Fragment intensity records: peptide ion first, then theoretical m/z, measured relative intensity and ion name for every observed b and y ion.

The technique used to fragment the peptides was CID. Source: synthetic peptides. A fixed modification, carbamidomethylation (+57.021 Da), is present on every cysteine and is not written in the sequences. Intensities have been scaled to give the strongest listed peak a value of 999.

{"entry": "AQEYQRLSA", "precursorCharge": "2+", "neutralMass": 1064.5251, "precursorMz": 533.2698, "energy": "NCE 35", "mass_to_charge": [488.746,866.437,889.453,737.394,200.103,446.272,445.230,497.751,574.331,329.146,492.209,776.369,620.267,177.087,433.722,388.688,369.201,290.171,976.485], "relInt": [999,694,326,315,252,189,158,158,147,126,95,95,84,74,74,42,32,21,21], "ion": ["b8++","y7","b7","y6","b2","y4","b7++","y8++","y5","b3","b4","b6","b5","y2","y7++","b6++","y6++","y3","b8"]}

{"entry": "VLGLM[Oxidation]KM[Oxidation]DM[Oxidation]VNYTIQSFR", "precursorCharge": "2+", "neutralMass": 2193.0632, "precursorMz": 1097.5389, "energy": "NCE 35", "mass_to_charge": [991.463,1028.516,1274.620,751.410,914.473,920.458,1067.493,537.278,650.362,1389.647,1536.682], "relInt": [999,999,999,666,666,666,666,333,333,333,333], "ion": ["y16++","y8","y10","y6","y7","b8","b9","y4","y5","y11","y12"]}

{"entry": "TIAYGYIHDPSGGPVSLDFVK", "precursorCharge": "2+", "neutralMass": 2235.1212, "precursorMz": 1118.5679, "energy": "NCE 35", "mass_to_charge": [1202.642,1034.494,1454.727,1011.502,1317.668,919.467,894.452,708.393,1528.743,1567.812,961.535,1018.557,1045.515,764.875,975.983,1105.589,904.514,1332.622,1843.886,995.981,1275.600,393.250,621.361,669.324,782.408,784.409,1068.044,508.277,727.867,865.941,1218.579,922.447,1131.547,1730.875,553.298,566.277,659.338,807.461,808.391,1429.675,1615.775,1728.859,1787.896,1990.954,449.239,509.782,638.304,715.341], "relInt": [999,729,340,280,210,170,120,110,110,110,100,100,90,80,80,80,70,70,70,60,60,50,50,50,50,50,50,40,40,40,40,30,30,30,20,20,20,20,20,20,20,20,20,20,10,10,10,10], "ion": ["y12","b9","y14","y19++","y13","b8","y17++","y6","b15","y15","y9","y10","b20++","b15++","y18++","y11","y8","b13","b18","b19++","b12","y3","y5","b6","b7","y15++","y20++","y4","y14++","y16++","b11","b18++","b10","y16","y11++","b10++","y13++","y7","b16++","b14","b16","b17","y17","b19","b4","y10++","b12++","b14++"]}

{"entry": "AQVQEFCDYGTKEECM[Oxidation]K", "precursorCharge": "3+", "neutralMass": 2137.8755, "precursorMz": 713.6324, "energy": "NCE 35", "mass_to_charge": [970.397,920.863,856.834,792.312,581.249,299.171,556.273,703.341,978.399,499.718,638.763], "relInt": [999,470,250,200,80,40,20,20,20,10,10], "ion": ["y15++","y14++","y13++","y12++","y9++","b3","b5","b6","b8","y8++","y10++"]}

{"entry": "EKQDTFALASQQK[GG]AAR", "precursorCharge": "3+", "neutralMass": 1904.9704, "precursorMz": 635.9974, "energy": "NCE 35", "mass_to_charge": [824.924,687.390,559.331,902.480,451.744,487.262,317.193,579.323,815.448,973.517,703.381,760.894,543.804,246.156,866.437,652.857,830.918,795.400,1004.505,546.272,933.468,820.384,502.756,674.331,344.198,408.228,501.230,386.203,467.237,610.301,602.278,749.346,258.145,888.971,1086.601,1091.537,280.169,1157.639,1219.595,251.119,375.177,410.695], "relInt": [999,759,689,689,649,629,460,420,420,320,300,270,260,220,210,200,150,140,130,110,110,100,80,80,70,70,70,60,60,60,50,50,40,40,40,40,20,20,20,10,10,10], "ion": ["y14++","y5","y4","y7","y7++","y8++","y3","y10++","y6","y8","y12++","y13++","y9++","y2","b15++","y11++","b14++","b13++","b9","b10++","b8","b7","b9++","b12++","y5++","y6++","b4","b3","b8++","b11++","b5","b6","b2","y15++","y9","b10","y4++","y10","b11","b4++","b6++","b7++"]}

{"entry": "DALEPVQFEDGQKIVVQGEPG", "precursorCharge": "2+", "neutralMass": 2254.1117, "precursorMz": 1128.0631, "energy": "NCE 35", "mass_to_charge": [1042.021,1669.843,948.989,1768.912,977.499,913.968,1029.489,978.489,1035.031,835.425,926.531,1329.596,1570.775,487.215,586.283,753.378,900.446,1054.589,1111.611,1144.516,884.959,1457.691,429.198,1070.550,1355.680,1502.749,625.319,1226.638,1826.928,1896.970,685.352,785.891,1630.807,798.436,1090.547,1201.537], "relInt": [999,210,190,190,140,130,100,90,80,70,70,70,70,60,60,60,60,60,60,60,50,50,40,40,40,40,30,30,30,30,20,20,20,10,10,10], "ion": ["b19++","b15","b17++","b16","b18++","y17++","b9","y18++","y19++","b15++","y9","b12","b14","y5","y6","b7","b8","y10","y11","b10","b16++","b13","b4","y20++","y13","y14","b6","y12","y17","b17","y7","b14++","y15","y8","b20++","b11"]}

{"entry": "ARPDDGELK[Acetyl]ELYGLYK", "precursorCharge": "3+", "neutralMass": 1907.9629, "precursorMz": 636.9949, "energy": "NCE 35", "mass_to_charge": [800.404,881.936,512.757,885.472,480.282,715.352,310.176,577.278,643.345,756.429,743.862,528.292,741.316,584.834,1055.577,427.704,841.420,854.400,423.260,1024.506,555.252,228.146,371.162,443.239,735.380,440.225,612.274,649.356,677.866,1153.548,1168.661], "relInt": [999,829,629,450,380,310,300,260,260,230,210,170,140,100,100,90,80,80,70,40,30,20,20,20,20,10,10,10,10,10,10], "ion": ["b14++","b15++","b9++","y7","y4","b12++","y2","b10++","y5","y6","b13++","y8++","b7","y9++","y8","b8++","y14++","b8","y3","b9","b5","b2","b7++","y7++","y12++","b4","b6","y10++","y11++","b10","y9"]}

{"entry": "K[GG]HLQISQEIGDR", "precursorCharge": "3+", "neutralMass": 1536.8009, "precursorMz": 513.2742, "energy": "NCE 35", "mass_to_charge": [475.264,539.786,347.167,460.251,596.328,589.294,411.235,402.696,717.353,367.719,734.431,359.180,493.288,621.347,804.385,821.463,380.204,624.838,311.177,175.119,459.238,579.809,648.339,290.146,682.352,230.629,523.267,917.469,949.521,1078.564,247.148,295.151], "relInt": [999,969,959,929,869,819,470,450,400,370,330,240,230,180,160,140,120,120,110,100,100,100,100,90,80,70,40,30,30,30,20,20], "ion": ["b7++","b8++","y3","y4","b9++","y5","b6++","y7++","y6","b5++","b5","y6++","b3","b4","y7","b6","b2","b10++","b4++","y1","y8++","y10++","y11++","y2","b11++","y4++","y9++","y8","b7","b8","b3++","y5++"]}